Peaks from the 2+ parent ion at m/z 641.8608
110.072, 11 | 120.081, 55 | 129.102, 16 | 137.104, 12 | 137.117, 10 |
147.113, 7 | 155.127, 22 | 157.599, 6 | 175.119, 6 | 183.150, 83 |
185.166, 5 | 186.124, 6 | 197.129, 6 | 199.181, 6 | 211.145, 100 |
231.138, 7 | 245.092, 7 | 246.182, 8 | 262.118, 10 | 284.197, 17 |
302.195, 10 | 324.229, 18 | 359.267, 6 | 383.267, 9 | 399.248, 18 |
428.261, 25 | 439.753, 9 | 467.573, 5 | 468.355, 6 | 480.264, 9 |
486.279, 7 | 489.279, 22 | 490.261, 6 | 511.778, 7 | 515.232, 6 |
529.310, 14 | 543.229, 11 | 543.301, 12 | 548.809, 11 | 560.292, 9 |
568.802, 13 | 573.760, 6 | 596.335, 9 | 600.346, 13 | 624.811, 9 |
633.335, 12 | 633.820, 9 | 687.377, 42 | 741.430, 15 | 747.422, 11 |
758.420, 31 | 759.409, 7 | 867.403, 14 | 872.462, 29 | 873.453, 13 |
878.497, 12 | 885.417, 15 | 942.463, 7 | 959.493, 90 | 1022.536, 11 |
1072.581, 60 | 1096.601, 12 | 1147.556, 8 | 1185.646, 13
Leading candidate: PLLSNASATPVGR (almost certain)
Error: +2.3 ppm
Share of listed intensity explained: 52%
Cleavages seen: 10 of 12
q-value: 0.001
Protein match: Anillin (ANLN, Q9NQW6)
Residues: 186-198
Observed mass: 1281.707 Da
Annotated peaks:
110.072, 11 n/a | 120.081, 55 n/a | 129.102, 16 n/a | 137.104, 12 n/a | 137.117, 10 n/a |
147.113, 7 n/a | 155.127, 22 n/a | 157.599, 6 n/a | 175.119, 6 y1+ | 183.150, 83 a2+ |
185.166, 5 n/a | 186.124, 6 n/a | 197.129, 6 int PV | 199.181, 6 n/a | 211.145, 100 b2+ |
231.138, 7 n/a | 245.092, 7 n/a | 246.182, 8 n/a | 262.118, 10 n/a | 284.197, 17 n/a |
302.195, 10 n/a | 324.229, 18 b3+ | 359.267, 6 n/a | 383.267, 9 n/a | 399.248, 18 n/a |
428.261, 25 y4+ | 439.753, 9 n/a | 467.573, 5 n/a | 468.355, 6 n/a | 480.264, 9 n/a |
486.279, 7 n/a | 489.279, 22 n/a | 490.261, 6 n/a | 511.778, 7 n/a | 515.232, 6 n/a |
529.310, 14 y5+ | 543.229, 11 n/a | 543.301, 12 n/a | 548.809, 11 n/a | 560.292, 9 n/a |
568.802, 13 n/a | 573.760, 6 n/a | 596.335, 9 b6+ | 600.346, 13 y6+ | 624.811, 9 n/a |
633.335, 12 prec-NH3++ | 633.820, 9 n/a | 687.377, 42 y7+ | 741.430, 15 n/a | 747.422, 11 n/a |
758.420, 31 y8+ | 759.409, 7 n/a | 867.403, 14 n/a | 872.462, 29 y9+ | 873.453, 13 n/a |
878.497, 12 n/a | 885.417, 15 n/a | 942.463, 7 y10-NH3+ | 959.493, 90 y10+ | 1022.536, 11 n/a |
1072.581, 60 y11+ | 1096.601, 12 n/a | 1147.556, 8 n/a | 1185.646, 13 y12+

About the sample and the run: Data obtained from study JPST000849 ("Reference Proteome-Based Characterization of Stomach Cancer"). In terms of species, the sample is from Homo sapiens. Proteins were proteolysed with trypsin. The mass spectrometer used was Q Exactive, with HCD as the fragmentation method.